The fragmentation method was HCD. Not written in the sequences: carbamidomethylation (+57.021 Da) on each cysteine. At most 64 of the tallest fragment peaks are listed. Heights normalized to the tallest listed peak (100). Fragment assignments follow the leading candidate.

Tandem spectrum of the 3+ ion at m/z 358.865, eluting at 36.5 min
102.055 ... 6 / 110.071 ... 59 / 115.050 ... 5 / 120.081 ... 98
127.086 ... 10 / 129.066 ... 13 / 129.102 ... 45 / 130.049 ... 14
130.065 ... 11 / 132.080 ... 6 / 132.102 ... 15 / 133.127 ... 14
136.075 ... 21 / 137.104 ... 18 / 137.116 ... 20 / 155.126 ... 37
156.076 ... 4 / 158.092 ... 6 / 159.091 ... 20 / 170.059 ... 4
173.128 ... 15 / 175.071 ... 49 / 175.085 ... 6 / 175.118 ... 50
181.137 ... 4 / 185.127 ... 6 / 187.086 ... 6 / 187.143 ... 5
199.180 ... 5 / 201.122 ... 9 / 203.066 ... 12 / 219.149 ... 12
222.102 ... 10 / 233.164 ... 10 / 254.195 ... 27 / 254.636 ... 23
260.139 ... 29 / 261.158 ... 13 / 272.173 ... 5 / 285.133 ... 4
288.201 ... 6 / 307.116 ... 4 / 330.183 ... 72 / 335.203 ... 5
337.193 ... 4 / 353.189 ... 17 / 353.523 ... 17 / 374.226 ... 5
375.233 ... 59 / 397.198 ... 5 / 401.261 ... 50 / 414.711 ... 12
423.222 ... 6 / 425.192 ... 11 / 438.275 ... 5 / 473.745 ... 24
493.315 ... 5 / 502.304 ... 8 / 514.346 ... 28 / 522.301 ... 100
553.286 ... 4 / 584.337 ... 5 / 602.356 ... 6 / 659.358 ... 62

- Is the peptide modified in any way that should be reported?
  Nope.

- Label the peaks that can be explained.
  175.12: y1 +R; 288.20: y2 +I; 375.23: y3 +S; 522.30: y4 +F; 659.36: y5 +H; 330.18: y5++; 423.22: y6++ +W; 473.75: y7++ +T; 553.29: b4; 158.09: y1-NH3; 414.71: y6-NH3++; 353.19: parent-NH3+++; 173.13: int SI-CO; 201.12: int SI; 285.13: int HF; 425.19: int TWH; 110.07: imm. H; 120.08: imm. F; 159.09: imm. W; 353.52: parent-NH3+++ 13C

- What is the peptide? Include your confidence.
  KTWHFSIR [0.99]